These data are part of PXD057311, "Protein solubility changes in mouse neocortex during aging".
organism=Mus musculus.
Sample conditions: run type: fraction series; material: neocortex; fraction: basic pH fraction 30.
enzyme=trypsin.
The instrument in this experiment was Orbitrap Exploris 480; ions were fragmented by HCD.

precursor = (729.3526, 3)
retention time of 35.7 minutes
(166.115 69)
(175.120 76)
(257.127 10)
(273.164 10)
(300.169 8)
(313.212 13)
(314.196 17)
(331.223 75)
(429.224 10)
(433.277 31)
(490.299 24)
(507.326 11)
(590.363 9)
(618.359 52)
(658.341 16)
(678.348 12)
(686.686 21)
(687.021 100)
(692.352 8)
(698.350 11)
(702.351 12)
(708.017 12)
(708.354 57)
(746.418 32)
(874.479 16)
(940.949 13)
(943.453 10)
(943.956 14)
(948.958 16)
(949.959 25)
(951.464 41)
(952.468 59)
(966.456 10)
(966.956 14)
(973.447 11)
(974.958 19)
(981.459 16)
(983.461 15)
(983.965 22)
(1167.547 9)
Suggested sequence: (tmtpro)-GAGQQQSQEM(ox)M(ox)EVDRR
Confidence: 99%
Error: +8.4 ppm | Share of listed intensity explained: 45% | Bond coverage: 8 of 15 | From protein: Protein phosphatase 1 regulatory subunit 7 (Ppp1r7, Q3UM45) | Position in protein: 6-21 | Precursor neutral mass: 2185.036 Da | Residues whose order the peaks leave open: G1-A2, S7-E12, V13-D14
Interpreted peaks:
* 175.120 = y1
* 331.223 = y2
* 166.115 = y2++
* 273.164 = y4++
* 433.277 = b2
* 490.299 = b3
* 618.359 = b4
* 746.418 = b5
* 874.479 = b6
* 313.212 = y2-H2O
* 314.196 = y2-NH3
* 429.224 = y3-NH3
* 590.363 = a4
* 708.017 = prec-CH4SO+++
* 257.127 = internal-QQ